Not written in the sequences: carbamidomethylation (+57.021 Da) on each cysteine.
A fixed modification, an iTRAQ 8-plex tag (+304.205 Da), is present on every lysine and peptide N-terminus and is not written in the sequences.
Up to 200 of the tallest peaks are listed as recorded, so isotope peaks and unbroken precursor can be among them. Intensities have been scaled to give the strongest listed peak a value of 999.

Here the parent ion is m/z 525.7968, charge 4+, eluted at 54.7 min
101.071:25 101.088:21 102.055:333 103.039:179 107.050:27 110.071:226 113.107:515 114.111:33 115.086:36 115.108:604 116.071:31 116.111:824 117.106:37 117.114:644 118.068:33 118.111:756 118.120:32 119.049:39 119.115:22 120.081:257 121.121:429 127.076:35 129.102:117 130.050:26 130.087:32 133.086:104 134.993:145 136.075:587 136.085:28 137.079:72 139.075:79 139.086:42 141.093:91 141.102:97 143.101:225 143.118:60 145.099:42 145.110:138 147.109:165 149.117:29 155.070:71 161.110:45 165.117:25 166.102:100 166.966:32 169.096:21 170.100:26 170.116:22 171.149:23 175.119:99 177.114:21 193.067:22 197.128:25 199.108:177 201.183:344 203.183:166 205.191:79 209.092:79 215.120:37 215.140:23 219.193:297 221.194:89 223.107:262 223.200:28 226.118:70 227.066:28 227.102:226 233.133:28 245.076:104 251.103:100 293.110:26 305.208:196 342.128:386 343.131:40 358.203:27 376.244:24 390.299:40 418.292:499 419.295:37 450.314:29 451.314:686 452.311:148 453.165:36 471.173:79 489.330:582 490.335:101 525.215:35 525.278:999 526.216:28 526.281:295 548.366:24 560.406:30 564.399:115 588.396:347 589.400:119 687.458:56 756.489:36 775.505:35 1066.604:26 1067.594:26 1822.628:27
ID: IAVVSYEPEDEIK
Estimated confidence: high
Close rivals: none in contention
Modified residues: only the fixed ones
Monoisotopic mass: 2099.1612 Da
Precursor mass error: -1.5 ppm
Bonds covered: 7 of 12
Taxon: Drosophila melanogaster
Precursor neutral mass: 2099.158 Da
Order taken from the database: S5-E7, P8-E11
Ion assignments:
  116.111 reporter ion
  118.111 reporter ion
  451.314 y1
  117.114 reporter ion
  115.108 reporter ion
  136.075 Imm-Y
  489.330 b2
  113.107 reporter ion
  418.292 b1
  121.121 reporter ion
  342.128 int. PED
  588.396 b3
  102.055 Imm-E
  305.208 whole tag
  589.400 b3 13C
  564.399 y2
  490.335 b2 13C
  137.079 Imm-Y 13C
  687.458 b4
  390.299 a1
  343.131 int. PED 13C
  117.106 reporter ion
  419.295 b1 13C
  756.489 b5-H2O
  114.111 reporter ion
  118.120 reporter ion
  560.406 a3
  1066.604 b7
  119.115 reporter ion

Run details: Species of origin: Drosophila melanogaster. Sample conditions: material: male reproductive system (testis, accessory gland, ejaculatory duct, ejaculatory bulb); extract: TiO2 phosphopeptide enrichment; mixed conditions: Wolbachia wMel-infected and uninfected males, 3 replicates each. The protease here was trypsin. Mass spectrometer: Q Exactive HF. Fragmentation method: HCD.